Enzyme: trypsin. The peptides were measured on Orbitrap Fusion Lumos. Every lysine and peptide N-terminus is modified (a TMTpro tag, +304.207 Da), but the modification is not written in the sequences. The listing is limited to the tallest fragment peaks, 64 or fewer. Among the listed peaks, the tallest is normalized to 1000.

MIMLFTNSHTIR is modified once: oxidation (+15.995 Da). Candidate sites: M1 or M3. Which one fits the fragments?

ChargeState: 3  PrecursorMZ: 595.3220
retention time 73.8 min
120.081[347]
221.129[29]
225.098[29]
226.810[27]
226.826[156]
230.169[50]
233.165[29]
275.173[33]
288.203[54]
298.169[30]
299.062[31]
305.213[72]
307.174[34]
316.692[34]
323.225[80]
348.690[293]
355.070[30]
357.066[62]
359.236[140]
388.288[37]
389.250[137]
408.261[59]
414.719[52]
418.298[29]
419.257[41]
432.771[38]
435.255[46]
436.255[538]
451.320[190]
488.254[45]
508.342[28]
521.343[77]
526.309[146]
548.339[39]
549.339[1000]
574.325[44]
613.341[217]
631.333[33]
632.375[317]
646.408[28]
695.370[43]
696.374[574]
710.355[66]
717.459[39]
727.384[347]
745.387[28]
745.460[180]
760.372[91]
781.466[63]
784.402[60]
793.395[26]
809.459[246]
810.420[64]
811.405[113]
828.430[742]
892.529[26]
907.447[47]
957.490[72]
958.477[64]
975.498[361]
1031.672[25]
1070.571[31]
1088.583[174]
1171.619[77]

ion(s): b1 at 436.255 and b2 at 549.339 | fits: M3 | does not fit: M1. Result: site M3, MIM(ox)LFTNSHTIR.

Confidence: 0.99
Ions assigned: 120.08 (F immonium), 225.10 (SH internal), 288.20 (y2), 298.17 (y5-H2O 2+), 305.21 (cleaved tag), 307.17 (y5 2+), 389.25 (y3), 408.26 (a1), 414.72 (y7 2+), 436.26 (b1), 488.25 (y8 2+), 521.34 (a2), 526.31 (y4), 549.34 (b2), 613.34 (y5), 632.38 (b3-CH4SO), 696.37 (b3), 710.36 (y6-NH3), 727.38 (y6), 745.46 (b4-CH4SO), 781.47 (a4), 809.46 (b4), 810.42 (y7-H2O), 811.41 (y7-NH3), 828.43 (y7), 892.53 (b5-CH4SO), 957.49 (y8-H2O), 958.48 (y8-NH3), 975.50 (y8), 1070.57 (y9-H2O), 1088.58 (y9), 1171.62 (b7)